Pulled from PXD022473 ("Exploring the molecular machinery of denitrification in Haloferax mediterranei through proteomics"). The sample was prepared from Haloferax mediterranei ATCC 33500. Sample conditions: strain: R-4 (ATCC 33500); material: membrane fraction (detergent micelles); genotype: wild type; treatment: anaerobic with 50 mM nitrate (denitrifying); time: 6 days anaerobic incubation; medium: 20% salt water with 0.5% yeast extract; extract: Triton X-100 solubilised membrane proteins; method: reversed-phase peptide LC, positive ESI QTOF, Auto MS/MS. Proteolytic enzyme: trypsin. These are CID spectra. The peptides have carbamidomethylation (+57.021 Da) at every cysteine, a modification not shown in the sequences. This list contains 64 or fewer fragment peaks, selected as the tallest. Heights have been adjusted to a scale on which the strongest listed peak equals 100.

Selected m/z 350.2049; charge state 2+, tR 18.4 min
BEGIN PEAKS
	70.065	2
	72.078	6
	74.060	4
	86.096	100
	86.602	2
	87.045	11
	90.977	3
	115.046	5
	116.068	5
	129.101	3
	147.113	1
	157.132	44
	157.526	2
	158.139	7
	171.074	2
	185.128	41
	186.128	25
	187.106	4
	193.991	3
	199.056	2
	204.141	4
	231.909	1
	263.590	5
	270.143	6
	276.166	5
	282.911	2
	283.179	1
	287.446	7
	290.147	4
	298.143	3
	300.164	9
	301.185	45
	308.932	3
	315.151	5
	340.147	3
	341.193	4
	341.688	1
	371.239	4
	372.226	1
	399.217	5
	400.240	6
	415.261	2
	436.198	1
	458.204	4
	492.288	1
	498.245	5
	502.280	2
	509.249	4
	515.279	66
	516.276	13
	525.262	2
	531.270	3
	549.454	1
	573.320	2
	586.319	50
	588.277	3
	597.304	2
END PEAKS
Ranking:
1) LADVPGK, moderate, 80%
2) none of these, very low, 20%
Fragment assignments: 70.065 (imm. P), 72.078 (imm. V), 86.096 (imm. L/I), 129.101 (y1-H2O), 147.113 (y1), 157.132 (a2), 185.128 (b2), 187.106 (y2-NH3), 301.185 (y3), 341.688 (prec-NH3 2+), 399.217 (b4), 515.279 (y5), 586.319 (y6)